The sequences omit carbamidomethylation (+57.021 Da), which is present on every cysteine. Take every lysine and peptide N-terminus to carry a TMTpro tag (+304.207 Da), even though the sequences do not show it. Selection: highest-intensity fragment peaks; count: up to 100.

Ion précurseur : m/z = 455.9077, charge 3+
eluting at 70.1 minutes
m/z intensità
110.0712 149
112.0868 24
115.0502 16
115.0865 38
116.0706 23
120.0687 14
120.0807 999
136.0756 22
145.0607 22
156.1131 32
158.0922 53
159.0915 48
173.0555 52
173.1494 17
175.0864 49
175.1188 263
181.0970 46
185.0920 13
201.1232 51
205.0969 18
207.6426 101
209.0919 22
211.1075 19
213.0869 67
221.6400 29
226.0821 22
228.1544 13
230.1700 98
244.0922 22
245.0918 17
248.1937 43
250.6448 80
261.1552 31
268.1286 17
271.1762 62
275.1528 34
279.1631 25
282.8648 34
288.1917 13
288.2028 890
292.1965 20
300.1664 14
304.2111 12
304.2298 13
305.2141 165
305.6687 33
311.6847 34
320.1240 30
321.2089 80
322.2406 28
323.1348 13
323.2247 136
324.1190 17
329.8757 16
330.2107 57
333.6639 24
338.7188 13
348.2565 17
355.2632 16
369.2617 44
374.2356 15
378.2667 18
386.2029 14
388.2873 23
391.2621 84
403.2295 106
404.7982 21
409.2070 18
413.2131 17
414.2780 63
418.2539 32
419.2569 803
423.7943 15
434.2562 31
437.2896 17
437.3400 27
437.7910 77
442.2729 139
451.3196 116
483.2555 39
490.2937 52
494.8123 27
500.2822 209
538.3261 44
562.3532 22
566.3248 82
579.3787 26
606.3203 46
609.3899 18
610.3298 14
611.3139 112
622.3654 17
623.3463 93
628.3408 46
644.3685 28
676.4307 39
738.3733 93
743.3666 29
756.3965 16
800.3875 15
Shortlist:
  NFGDQPDIR	99%
Mods: only the fixed ones | Chemical formula: C53[13C]7H93N15[15N]2O19 | Calculated monoisotopic mass: 1364.7009 Da | Intensity explained: 65% | Bond coverage: 8 of 8 | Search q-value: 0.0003 | From protein: Splicing factor 3B subunit 3 (SF3B3, Q15393) | Position in protein: 260-268 | Taxon: Homo sapiens | Order not fixed by the main ion series: none
Annotation: 175.1188 [y1+], 288.2028 [y2+], 403.2295 [y3+], 500.2822 [y4+], 250.6448 [y4++], 628.3408 [y5+], 743.3666 [y6+], 800.3875 [y7+], 419.2569 [b1+], 566.3248 [b2+], 623.3463 [b3+], 738.3733 [b4+], 158.0922 [y1-NH3+], 271.1762 [y2-NH3+], 386.2029 [y3-NH3+], 483.2555 [y4-NH3+], 610.3298 [y5-H2O+], 611.3139 [y5-NH3+], 305.6687 [y5-H2O++], 606.3203 [b3-NH3+], 391.2621 [a1+], 538.3261 [a2+], 145.0607 [GD-CO internal], 173.0555 [GD internal], 185.0920 [PD-CO internal], 205.0969 [FG internal], 213.0869 [PD internal], 244.0922 [DQ internal], 320.1240 [FGD internal], 112.0868 [immonium R-NH3], 120.0807 [immonium F], 305.2141 [intact tag]

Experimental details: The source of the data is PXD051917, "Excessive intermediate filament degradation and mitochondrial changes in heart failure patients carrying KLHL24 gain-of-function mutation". The sample analysed here came from Homo sapiens. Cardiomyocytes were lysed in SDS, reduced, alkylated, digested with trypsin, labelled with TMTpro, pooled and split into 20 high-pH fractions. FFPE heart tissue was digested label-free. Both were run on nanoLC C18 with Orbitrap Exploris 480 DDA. Protein cleavage by trypsin. Fragment spectra were generated by HCD and measured on Orbitrap Exploris 480.